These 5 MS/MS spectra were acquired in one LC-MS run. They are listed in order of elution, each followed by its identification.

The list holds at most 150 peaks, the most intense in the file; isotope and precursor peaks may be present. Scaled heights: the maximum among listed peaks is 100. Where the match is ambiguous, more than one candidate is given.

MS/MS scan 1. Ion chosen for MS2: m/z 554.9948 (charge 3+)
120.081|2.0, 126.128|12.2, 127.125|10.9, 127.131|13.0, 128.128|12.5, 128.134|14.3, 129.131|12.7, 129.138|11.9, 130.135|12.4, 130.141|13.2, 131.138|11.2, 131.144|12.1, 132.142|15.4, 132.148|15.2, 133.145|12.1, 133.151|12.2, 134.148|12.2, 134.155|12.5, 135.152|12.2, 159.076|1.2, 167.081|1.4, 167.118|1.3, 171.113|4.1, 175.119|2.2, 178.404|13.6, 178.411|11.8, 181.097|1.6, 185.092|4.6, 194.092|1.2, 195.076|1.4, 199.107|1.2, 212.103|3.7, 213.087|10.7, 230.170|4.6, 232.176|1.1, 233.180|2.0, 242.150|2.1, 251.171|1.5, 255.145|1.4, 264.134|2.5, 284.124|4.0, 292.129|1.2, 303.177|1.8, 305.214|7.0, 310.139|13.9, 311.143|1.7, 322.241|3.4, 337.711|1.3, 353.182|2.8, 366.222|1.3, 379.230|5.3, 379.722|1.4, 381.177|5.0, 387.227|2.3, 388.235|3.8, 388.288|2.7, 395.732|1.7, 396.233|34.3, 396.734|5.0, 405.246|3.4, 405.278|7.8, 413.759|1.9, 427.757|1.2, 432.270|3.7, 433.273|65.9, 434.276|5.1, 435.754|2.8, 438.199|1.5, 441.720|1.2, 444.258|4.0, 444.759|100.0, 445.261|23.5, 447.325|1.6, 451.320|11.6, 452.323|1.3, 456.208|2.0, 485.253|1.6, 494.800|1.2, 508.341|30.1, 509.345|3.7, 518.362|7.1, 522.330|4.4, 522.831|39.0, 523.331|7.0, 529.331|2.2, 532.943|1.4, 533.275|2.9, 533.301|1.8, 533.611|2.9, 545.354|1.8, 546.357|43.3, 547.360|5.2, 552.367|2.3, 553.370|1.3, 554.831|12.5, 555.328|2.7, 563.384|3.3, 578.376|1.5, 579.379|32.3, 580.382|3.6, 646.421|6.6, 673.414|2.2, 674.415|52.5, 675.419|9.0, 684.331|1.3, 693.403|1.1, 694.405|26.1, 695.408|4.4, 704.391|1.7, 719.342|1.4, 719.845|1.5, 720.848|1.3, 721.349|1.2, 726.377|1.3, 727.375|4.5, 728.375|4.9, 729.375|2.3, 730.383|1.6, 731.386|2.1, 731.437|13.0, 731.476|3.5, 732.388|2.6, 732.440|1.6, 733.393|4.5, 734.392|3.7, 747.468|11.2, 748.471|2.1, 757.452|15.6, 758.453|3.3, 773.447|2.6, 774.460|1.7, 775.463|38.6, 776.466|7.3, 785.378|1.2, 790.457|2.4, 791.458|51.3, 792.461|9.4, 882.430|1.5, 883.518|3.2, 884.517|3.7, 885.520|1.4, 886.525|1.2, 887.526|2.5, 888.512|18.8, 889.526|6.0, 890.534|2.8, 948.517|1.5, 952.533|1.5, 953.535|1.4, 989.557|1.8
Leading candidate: (+304.21)-QIQTPPDAGK(+304.21)
Estimated probability: 0.99
Share of listed intensity explained: 77%; Bond coverage: 9 of 9; Taxon: Homo sapiens; Residues whose order the peaks leave open: none
Assigned peaks: 126.128 reporter ion, 127.125 reporter ion, 127.131 reporter ion, 128.128 reporter ion, 128.134 reporter ion, 129.131 reporter ion, 129.138 reporter ion, 130.135 reporter ion, 130.141 reporter ion, 131.138 reporter ion, 131.144 reporter ion, 132.142 reporter ion, 132.148 reporter ion, 133.145 reporter ion, 133.151 reporter ion, 134.148 reporter ion, 134.155 reporter ion, 135.152 reporter ion, 171.113 int(TP-CO), 181.097 int(TP-H2O), 185.092 int(PD-CO), 199.107 int(TP), 213.087 int(PD), 242.150 int(IQ), 284.124 int(PDA), 305.214 tag ion, 310.139 int(PPD), 311.143 int(PPD) M+1, 381.177 int(PPDA), 387.227 y5-H2O++, 396.233 y5++, 396.734 y5++ M+1, 405.278 a1, 433.273 b1, 434.276 b1 M+1, 435.754 y6-H2O++, 438.199 int(PPDAG), 444.759 y6++, 445.261 y6++ M+1, 451.320 y1, 452.323 y1 M+1, 508.341 y2, 509.345 y2 M+1, 518.362 a2, 529.331 b2-NH3, 546.357 b2, 547.360 b2 M+1, 579.379 y3, 580.382 y3 M+1, 646.421 a3, 674.415 b3, 675.419 b3 M+1, 694.405 y4, 695.408 y4 M+1, 747.468 a4, 748.471 a4 M+1, 757.452 b4-H2O, 758.453 b4-H2O M+1, 773.447 y5-H2O, 775.463 b4, 776.466 b4 M+1, 791.458 y5, 792.461 y5 M+1, 888.512 y6, 952.533 b6-NH3, 953.535 b6-NH3 M+1, 989.557 y7

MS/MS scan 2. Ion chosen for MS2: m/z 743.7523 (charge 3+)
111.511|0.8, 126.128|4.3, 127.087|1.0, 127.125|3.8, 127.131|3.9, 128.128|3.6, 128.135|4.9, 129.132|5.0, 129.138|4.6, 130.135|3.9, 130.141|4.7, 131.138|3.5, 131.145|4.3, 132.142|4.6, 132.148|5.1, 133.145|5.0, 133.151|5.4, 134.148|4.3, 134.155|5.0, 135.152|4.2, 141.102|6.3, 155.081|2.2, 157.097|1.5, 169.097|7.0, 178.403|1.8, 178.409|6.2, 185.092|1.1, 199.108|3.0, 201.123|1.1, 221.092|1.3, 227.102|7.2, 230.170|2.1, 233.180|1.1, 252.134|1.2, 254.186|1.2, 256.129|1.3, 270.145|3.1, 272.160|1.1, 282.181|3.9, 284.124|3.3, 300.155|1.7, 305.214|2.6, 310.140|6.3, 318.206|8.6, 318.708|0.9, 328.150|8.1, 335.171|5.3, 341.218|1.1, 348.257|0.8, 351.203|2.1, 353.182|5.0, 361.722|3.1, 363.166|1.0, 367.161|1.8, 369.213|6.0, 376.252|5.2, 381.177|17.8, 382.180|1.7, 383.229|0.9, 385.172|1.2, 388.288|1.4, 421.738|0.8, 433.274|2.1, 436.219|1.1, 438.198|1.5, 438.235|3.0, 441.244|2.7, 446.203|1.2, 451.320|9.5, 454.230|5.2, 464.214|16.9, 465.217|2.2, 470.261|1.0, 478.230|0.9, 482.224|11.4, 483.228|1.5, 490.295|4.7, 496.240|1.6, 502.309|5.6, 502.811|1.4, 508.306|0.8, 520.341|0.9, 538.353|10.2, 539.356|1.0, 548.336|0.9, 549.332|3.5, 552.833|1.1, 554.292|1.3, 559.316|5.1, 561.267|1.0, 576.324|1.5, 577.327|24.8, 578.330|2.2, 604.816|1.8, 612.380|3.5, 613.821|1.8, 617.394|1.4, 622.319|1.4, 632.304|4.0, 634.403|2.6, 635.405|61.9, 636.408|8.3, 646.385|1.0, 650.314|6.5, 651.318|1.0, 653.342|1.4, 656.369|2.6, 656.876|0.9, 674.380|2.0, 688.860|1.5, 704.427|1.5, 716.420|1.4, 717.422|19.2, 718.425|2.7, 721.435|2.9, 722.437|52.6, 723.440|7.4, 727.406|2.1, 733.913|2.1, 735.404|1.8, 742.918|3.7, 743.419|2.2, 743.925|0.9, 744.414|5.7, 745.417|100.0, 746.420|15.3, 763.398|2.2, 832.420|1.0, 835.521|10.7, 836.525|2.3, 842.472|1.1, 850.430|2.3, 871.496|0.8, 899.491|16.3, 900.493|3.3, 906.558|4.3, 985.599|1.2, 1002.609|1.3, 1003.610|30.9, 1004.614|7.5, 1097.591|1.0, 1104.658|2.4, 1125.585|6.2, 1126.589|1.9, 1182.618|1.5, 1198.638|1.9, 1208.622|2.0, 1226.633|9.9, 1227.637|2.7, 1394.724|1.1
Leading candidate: (+304.21)-AGGSPAPGPETPAISPSK(+304.21)
Estimated probability: 0.99
Share of listed intensity explained: 84%; Bond coverage: 16 of 17; Taxon: Homo sapiens; Residues whose order the peaks leave open: P9-E10
Assigned peaks: 126.128 reporter ion, 127.087 int(PG-CO), 127.125 reporter ion, 127.131 reporter ion, 128.128 reporter ion, 128.135 reporter ion, 129.132 reporter ion, 129.138 reporter ion, 130.135 reporter ion, 130.141 reporter ion, 131.138 reporter ion, 131.145 reporter ion, 132.142 reporter ion, 132.148 reporter ion, 133.145 reporter ion, 133.151 reporter ion, 134.148 reporter ion, 134.155 reporter ion, 135.152 reporter ion, 141.102 int(PA-CO), 155.081 int(PG), 157.097 int(SP-CO), 169.097 int(PA), 185.092 int(SP), 199.108 int(TP), 201.123 int(IS), 227.102 int(PE), 252.134 int(PGP), 256.129 int(SPA), 270.145 int(TPA), 272.160 int(AIS), 282.181 int(PAI), 284.124 int(GPE), 305.214 tag ion, 310.140 int(PET-H2O), 318.206 y3++, 318.708 y3++ M+1, 328.150 int(PET), 348.257 a1, 353.182 int(SPAP), 361.722 y4++, 369.213 int(PAIS), 376.252 b1, 381.177 int(PGPE), 382.180 int(PGPE) M+1, 383.229 int(TPAI), 385.172 int(GPET), 433.274 b2, 451.320 y1, 482.224 int(PGPET), 483.228 int(PGPET) M+1, 490.295 b3, 496.240 int(PETPA), 502.309 y7++, 502.811 y7++ M+1, 520.341 y2-H2O, 538.353 y2, 539.356 y2 M+1, 549.332 a4, 552.833 y8++, 559.316 b4-H2O, 577.327 b4, 578.330 b4 M+1, 617.394 y3-H2O, 635.405 y3, 636.408 y3 M+1, 646.385 a5, 656.369 b5-H2O, 674.380 b5, 704.427 y4-H2O, 717.422 a6, 718.425 a6 M+1, 722.437 y4, 723.440 y4 M+1, 727.406 b6-H2O, 733.913 y12-H2O++, 745.417 b6, 746.420 b6 M+1, 835.521 y5, 836.525 y5 M+1, 842.472 b7, 871.496 a8, 899.491 b8, 900.493 b8 M+1, 906.558 y6, 985.599 y7-H2O, 1003.610 y7, 1004.614 y7 M+1, 1097.591 a10, 1104.658 y8, 1125.585 b10, 1126.589 b10 M+1, 1198.638 a11, 1208.622 b11-H2O, 1226.633 b11, 1227.637 b11 M+1, 1394.724 b13

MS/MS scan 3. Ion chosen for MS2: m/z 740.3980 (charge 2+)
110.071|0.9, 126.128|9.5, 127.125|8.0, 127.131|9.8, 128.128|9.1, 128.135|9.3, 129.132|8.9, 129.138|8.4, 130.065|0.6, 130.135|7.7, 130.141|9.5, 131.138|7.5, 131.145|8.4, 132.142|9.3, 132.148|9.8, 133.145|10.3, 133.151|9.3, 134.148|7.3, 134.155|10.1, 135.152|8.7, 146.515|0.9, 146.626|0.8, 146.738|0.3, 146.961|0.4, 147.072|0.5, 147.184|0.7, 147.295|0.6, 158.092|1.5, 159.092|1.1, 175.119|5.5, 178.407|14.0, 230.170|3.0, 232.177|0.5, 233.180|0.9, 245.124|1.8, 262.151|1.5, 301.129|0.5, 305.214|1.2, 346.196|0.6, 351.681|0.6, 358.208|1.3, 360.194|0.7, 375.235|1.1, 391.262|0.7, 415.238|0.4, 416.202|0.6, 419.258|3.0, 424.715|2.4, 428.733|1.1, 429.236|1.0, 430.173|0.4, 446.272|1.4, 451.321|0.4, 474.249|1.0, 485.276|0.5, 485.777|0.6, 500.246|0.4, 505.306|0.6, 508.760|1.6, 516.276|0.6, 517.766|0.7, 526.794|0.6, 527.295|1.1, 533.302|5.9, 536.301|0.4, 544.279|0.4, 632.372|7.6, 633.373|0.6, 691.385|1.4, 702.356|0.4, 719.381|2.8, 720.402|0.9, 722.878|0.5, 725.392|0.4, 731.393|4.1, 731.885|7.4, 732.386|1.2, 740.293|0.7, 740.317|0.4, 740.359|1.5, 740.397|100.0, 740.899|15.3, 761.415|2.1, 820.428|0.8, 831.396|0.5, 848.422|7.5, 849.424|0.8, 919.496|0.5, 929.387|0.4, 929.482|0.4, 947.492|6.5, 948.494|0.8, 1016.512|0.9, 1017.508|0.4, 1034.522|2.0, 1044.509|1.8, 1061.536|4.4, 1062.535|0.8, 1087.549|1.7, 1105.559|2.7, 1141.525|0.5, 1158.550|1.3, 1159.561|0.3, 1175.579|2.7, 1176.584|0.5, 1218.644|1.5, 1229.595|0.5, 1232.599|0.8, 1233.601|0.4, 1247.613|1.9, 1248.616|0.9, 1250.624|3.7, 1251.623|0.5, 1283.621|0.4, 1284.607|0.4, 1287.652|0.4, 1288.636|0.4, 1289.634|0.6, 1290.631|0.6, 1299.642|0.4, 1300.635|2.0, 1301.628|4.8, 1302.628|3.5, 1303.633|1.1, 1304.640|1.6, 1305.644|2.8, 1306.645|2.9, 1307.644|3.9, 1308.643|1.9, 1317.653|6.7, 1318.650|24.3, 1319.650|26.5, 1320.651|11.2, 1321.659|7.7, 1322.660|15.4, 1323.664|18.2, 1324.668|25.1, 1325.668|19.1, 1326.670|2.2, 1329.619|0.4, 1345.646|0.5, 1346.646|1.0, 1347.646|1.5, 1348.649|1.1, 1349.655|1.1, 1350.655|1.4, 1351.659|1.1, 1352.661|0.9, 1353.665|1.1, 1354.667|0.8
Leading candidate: (+304.21)-NNWEVSALSR
Estimated probability: 0.99
Share of listed intensity explained: 59%; Bond coverage: 9 of 9; Taxon: Homo sapiens; Residues whose order the peaks leave open: none
Assigned peaks: 126.128 reporter ion, 127.125 reporter ion, 127.131 reporter ion, 128.128 reporter ion, 128.135 reporter ion, 129.132 reporter ion, 129.138 reporter ion, 130.135 reporter ion, 130.141 reporter ion, 131.138 reporter ion, 131.145 reporter ion, 132.142 reporter ion, 132.148 reporter ion, 133.145 reporter ion, 133.151 reporter ion, 134.148 reporter ion, 134.155 reporter ion, 135.152 reporter ion, 158.092 y1-NH3, 159.092 imm. W, 175.119 y1, 245.124 y2-NH3, 262.151 y2, 305.214 tag ion, 358.208 y3-NH3, 375.235 y3, 391.262 a1, 419.258 b1, 430.173 int(NWE), 446.272 y4, 474.249 y8++, 505.306 a2, 516.276 b2-NH3, 533.302 b2, 632.372 y6, 633.373 y6 M+1, 691.385 a3, 702.356 b3-NH3, 719.381 b3, 731.393 precursor-H2O++, 731.885 precursor-NH3++, 732.386 precursor-NH3++ M+1, 740.397 precursor++, 740.899 precursor++ M+1, 761.415 y7, 820.428 a4, 831.396 b4-NH3, 848.422 b4, 849.424 b4 M+1, 919.496 a5, 929.482 b5-H2O, 947.492 b5, 948.494 b5 M+1, 1016.512 b6-H2O, 1017.508 b6-H2O M+1, 1034.522 b6, 1044.509 y9-NH3, 1061.536 y9, 1062.535 y9 M+1, 1087.549 b7-H2O, 1105.559 b7, 1218.644 b8

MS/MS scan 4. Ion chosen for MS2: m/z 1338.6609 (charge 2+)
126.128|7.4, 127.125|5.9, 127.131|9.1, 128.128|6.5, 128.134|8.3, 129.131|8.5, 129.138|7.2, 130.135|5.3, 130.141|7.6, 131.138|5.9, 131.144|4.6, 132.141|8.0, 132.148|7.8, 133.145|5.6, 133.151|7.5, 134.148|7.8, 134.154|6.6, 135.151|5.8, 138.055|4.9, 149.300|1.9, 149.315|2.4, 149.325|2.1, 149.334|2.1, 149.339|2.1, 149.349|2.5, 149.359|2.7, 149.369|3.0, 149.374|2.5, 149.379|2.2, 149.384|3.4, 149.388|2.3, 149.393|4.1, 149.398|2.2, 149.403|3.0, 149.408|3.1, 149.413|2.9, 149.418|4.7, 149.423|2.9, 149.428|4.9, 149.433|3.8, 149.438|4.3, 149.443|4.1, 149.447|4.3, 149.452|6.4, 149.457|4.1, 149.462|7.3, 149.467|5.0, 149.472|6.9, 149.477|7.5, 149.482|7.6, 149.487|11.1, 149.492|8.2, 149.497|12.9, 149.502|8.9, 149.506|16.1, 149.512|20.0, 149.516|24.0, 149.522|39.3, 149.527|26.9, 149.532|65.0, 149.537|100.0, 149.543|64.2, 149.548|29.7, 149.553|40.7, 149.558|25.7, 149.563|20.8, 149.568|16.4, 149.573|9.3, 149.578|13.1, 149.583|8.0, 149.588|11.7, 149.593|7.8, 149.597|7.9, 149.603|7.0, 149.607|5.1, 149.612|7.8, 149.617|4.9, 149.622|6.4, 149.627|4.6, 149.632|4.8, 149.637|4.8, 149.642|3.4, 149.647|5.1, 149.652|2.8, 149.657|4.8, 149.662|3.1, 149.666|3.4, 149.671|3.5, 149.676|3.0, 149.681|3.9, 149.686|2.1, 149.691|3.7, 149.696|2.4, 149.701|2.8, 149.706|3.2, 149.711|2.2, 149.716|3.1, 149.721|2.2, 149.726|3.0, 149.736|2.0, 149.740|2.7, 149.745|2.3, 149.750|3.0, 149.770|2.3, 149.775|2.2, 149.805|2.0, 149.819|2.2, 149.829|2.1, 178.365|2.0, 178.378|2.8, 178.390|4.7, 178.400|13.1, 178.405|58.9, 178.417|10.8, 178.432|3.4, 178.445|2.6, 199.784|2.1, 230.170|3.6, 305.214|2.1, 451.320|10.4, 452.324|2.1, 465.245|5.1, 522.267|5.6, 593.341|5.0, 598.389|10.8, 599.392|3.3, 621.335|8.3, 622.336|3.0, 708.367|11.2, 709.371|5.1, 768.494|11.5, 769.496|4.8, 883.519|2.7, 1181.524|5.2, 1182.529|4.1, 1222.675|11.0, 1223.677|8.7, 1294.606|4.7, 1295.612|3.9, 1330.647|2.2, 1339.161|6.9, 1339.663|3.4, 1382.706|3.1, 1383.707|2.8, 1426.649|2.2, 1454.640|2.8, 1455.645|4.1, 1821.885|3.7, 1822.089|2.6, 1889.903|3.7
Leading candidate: (+304.21)-C(+57.02)GVSPSC(+57.02)ELC(+57.02)PNQDGIFK(+304.21)
Estimated probability: 0.90
Share of listed intensity explained: 22%; Bond coverage: 11 of 17; Taxon: Homo sapiens; Residues whose order the peaks leave open: P5-E8, P11-Q13, G15-I16
Assigned peaks: 126.128 reporter ion, 127.125 reporter ion, 127.131 reporter ion, 128.128 reporter ion, 128.134 reporter ion, 129.131 reporter ion, 129.138 reporter ion, 130.135 reporter ion, 130.141 reporter ion, 131.138 reporter ion, 131.144 reporter ion, 132.141 reporter ion, 132.148 reporter ion, 133.145 reporter ion, 133.151 reporter ion, 134.148 reporter ion, 134.154 reporter ion, 135.151 reporter ion, 305.214 tag ion, 451.320 y1, 452.324 y1 M+1, 465.245 b1, 522.267 b2, 593.341 a3, 598.389 y2, 599.392 y2 M+1, 621.335 b3, 622.336 b3 M+1, 708.367 b4, 709.371 b4 M+1, 768.494 y4, 769.496 y4 M+1, 883.519 y5, 1181.524 b8, 1182.529 b8 M+1, 1222.675 y8, 1223.677 y8 M+1, 1294.606 b9, 1295.612 b9 M+1, 1382.706 y9, 1383.707 y9 M+1, 1426.649 a10, 1454.640 b10, 1455.645 b10 M+1

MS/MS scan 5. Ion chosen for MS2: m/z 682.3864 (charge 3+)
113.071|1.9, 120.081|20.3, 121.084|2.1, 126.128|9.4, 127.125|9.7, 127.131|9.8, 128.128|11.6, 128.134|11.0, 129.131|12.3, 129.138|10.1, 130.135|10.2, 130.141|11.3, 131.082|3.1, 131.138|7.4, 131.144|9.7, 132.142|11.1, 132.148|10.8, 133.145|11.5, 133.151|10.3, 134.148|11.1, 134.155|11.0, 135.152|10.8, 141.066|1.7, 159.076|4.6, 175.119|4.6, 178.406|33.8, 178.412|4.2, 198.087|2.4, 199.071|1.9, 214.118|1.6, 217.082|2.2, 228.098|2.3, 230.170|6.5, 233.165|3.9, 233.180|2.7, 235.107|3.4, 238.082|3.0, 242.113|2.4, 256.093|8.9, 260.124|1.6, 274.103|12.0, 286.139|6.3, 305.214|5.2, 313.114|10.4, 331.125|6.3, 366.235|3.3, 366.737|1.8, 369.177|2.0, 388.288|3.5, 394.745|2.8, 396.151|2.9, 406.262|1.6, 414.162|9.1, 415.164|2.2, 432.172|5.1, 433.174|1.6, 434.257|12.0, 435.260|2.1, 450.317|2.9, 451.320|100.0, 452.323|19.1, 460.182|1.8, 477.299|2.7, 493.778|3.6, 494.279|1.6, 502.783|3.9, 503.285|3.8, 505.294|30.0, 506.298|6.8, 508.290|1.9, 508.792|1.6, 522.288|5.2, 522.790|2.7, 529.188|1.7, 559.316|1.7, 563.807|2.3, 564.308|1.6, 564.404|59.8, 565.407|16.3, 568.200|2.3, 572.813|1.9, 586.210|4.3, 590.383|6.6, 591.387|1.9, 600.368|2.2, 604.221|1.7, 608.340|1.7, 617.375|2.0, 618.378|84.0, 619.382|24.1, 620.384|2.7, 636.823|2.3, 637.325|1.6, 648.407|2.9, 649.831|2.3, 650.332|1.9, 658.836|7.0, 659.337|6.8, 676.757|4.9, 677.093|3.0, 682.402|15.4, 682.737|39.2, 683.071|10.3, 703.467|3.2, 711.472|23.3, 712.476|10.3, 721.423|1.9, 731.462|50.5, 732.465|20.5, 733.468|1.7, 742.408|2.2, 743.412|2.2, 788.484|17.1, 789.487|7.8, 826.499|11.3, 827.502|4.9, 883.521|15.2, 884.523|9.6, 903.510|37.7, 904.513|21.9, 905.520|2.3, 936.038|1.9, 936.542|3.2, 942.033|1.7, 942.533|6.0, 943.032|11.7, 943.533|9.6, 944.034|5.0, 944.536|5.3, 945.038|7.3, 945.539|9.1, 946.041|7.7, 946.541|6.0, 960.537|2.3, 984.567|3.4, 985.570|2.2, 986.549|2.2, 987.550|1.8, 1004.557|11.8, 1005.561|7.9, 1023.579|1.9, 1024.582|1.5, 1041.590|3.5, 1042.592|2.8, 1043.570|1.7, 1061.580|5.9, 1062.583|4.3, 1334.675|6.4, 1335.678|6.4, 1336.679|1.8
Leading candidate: (+304.21)-EALLGDTGTGDFLK(+304.21)
Estimated probability: 0.99
Share of listed intensity explained: 73%; Bond coverage: 13 of 13; Taxon: Homo sapiens; Residues whose order the peaks leave open: none
Assigned peaks: 120.081 imm. F, 121.084 imm. F M+1, 126.128 reporter ion, 127.125 reporter ion, 127.131 reporter ion, 128.128 reporter ion, 128.134 reporter ion, 129.131 reporter ion, 129.138 reporter ion, 130.135 reporter ion, 130.141 reporter ion, 131.082 int(TG-CO), 131.138 reporter ion, 131.144 reporter ion, 132.142 reporter ion, 132.148 reporter ion, 133.145 reporter ion, 133.151 reporter ion, 134.148 reporter ion, 134.155 reporter ion, 135.152 reporter ion, 141.066 int(TG-H2O), 159.076 int(TG), 199.071 int(DT-H2O), 217.082 int(DT), 242.113 int(TGT-H2O), 256.093 int(GDT-H2O), 260.124 int(TGT), 274.103 int(GDT), 286.139 int(LGD), 305.214 tag ion, 331.125 int(GDTG), 406.262 a1, 434.257 b1, 435.260 b1 M+1, 451.320 y1, 452.323 y1 M+1, 477.299 a2, 505.294 b2, 506.298 b2 M+1, 564.404 y2, 565.407 y2 M+1, 590.383 a3, 591.387 a3 M+1, 600.368 b3-H2O, 618.378 b3, 619.382 b3 M+1, 620.384 b3 M+2, 703.467 a4, 711.472 y3, 712.476 y3 M+1, 731.462 b4, 732.465 b4 M+1, 733.468 b4 M+2, 788.484 b5, 789.487 b5 M+1, 826.499 y4, 827.502 y4 M+1, 883.521 y5, 884.523 y5 M+1, 903.510 b6, 904.513 b6 M+1, 905.520 b6 M+2, 984.567 y6, 985.570 y6 M+1, 986.549 b7-H2O, 987.550 b7-H2O M+1, 1004.557 b7, 1005.561 b7 M+1, 1023.579 y7-H2O, 1024.582 y7-H2O M+1, 1041.590 y7, 1042.592 y7 M+1, 1043.570 b8-H2O, 1061.580 b8, 1062.583 b8 M+1, 1334.675 b11, 1335.678 b11 M+1, 1336.679 b11 M+2

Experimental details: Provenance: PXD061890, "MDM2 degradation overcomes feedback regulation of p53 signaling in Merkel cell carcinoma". The sample under study is from Homo sapiens. The peptides come from proteins digested with trypsin. Spectra from Orbitrap Fusion Lumos, fragmentation method HCD.